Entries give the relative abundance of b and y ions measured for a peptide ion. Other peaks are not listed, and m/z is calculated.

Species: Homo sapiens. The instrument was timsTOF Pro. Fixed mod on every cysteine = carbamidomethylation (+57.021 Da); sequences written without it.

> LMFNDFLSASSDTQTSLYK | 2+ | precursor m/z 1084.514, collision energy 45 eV
310.176/999 (y2)
510.292/855 (y4)
621.270/649 (b5)
739.398/577 (y6)
768.339/350 (b6)
840.446/979 (y7)
881.423/536 (b7)
968.455/381 (b8)
1042.505/577 (y9)
1129.537/628 (y10)
1200.574/731 (y11)
1287.606/268 (y12)

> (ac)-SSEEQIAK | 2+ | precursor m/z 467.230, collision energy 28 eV
346.124/316 (b3)
459.293/554 (y4)
588.335/999 (y5)
716.310/367 (b6)
717.378/744 (y6)
804.410/332 (y7)

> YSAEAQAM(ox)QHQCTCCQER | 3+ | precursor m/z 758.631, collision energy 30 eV
322.140/354 (b3)
451.182/222 (b4)
592.251/543 (y4)
711.282/264 (b12 2+)
721.315/98 (b7)
777.289/366 (y11 2+)
853.329/422 (y6)
876.837/392 (y13 2+)
912.356/317 (y14 2+)
976.877/336 (y15 2+)
1012.396/999 (y16 2+)
1055.911/332 (y17 2+)

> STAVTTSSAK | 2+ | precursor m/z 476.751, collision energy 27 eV
260.124/161 (b3)
305.182/284 (y3)
392.214/64 (y4)
493.262/337 (y5)
594.309/296 (y6)
693.378/999 (y7)
764.415/510 (y8)
865.463/161 (y9)

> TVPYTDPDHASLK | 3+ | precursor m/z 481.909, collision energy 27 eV
418.266/773 (y4)
492.243/999 (y9 2+)
555.325/913 (y5)
767.405/601 (y7)
983.479/234 (y9)
1146.543/835 (y10)

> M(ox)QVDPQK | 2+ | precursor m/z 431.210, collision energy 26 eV
276.101/557 (b2)
372.224/999 (y3)
375.170/543 (b3)
487.251/637 (y4)
490.197/530 (b4)
586.320/738 (y5)
587.249/402 (b5)
714.378/456 (y6)